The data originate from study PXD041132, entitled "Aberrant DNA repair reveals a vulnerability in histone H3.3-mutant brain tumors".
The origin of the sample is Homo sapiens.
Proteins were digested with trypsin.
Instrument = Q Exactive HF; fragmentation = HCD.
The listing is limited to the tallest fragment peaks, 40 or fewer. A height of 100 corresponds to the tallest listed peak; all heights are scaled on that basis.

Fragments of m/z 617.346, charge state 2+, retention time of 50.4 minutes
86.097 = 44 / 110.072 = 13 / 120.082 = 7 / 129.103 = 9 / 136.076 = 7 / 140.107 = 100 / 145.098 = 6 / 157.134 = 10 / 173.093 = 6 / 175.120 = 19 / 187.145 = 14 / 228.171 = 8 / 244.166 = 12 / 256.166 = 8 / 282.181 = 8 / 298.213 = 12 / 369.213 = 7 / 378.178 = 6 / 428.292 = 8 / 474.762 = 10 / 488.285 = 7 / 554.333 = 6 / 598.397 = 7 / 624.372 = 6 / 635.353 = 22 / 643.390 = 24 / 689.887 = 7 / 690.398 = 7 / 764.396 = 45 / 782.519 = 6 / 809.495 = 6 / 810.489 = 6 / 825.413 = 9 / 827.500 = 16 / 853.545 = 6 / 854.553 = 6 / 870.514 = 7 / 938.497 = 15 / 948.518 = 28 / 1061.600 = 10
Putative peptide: ATLK[Propionyl]EFK[Propionyl]ER (prob. 90%)
PTMs: propionylation on K4 and propionylation on K7
Theoretical neutral mass: 1232.6765 Da
Matched intensity: 36%
Bonds covered: 6 of 8
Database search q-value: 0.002
Protein's organism: Homo sapiens
Precursor neutral mass: 1232.677 Da
Peak identities: y1 175.120 | y3 488.285 | y4 635.353 | y5 764.396 | y6 948.518 | y6²⁺ 474.762 | y7 1061.600 | b2 173.093 | a2 145.098 | imm(L/I) 86.097 | imm(F) 120.082